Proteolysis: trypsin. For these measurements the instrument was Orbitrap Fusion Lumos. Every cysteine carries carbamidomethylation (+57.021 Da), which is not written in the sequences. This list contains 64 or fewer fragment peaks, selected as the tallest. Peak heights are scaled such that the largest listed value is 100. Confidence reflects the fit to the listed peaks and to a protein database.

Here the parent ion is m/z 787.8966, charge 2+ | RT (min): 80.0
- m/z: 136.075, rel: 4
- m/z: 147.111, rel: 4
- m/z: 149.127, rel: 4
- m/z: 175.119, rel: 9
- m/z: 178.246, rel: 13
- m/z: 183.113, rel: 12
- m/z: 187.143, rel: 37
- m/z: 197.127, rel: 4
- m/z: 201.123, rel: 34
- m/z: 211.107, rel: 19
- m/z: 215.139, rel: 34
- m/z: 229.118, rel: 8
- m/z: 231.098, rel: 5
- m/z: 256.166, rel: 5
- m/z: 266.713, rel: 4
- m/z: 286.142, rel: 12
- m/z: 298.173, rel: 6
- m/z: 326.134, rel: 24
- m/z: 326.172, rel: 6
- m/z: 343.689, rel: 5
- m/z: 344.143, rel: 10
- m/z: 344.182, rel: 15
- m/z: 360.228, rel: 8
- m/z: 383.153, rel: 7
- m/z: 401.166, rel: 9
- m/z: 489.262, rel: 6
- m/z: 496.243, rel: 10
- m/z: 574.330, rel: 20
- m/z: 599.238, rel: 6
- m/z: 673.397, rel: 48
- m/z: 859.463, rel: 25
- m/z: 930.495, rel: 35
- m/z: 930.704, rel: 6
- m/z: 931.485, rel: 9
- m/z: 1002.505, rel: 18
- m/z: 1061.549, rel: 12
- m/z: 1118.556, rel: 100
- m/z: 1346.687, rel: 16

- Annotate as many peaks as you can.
  y1 +R (175.119) | y5 (574.330) | y6 +V (673.397) | y8 +AD (859.463) | y9 +A (930.495) | y10 +M (1061.549) | y11 +G (1118.556) | y13 +DL (1346.687) | b2 +EV (229.118) | b3 +D (344.143) | b2-H2O (211.107) | b3-H2O (326.134) | b5-H2O (496.243) | a2 (201.123) | TL-CO internal (187.143) | TL-H2O internal (197.127) | TL internal (215.139)

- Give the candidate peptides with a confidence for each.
  EVDLGMAADVGTLQR, probability 0.99

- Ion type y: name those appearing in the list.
  y1, y5, y6, y8, y9, y10, y11 and y13.

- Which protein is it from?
  Enoyl-CoA hydratase (g.4551, A0A1B6EIV4, Cuerna arida), residues 50 to 64.

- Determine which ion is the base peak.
  Ion y11 is the peak at m/z 1118.556: the last 11 residues (GMAADVGTLQR), charge 1+.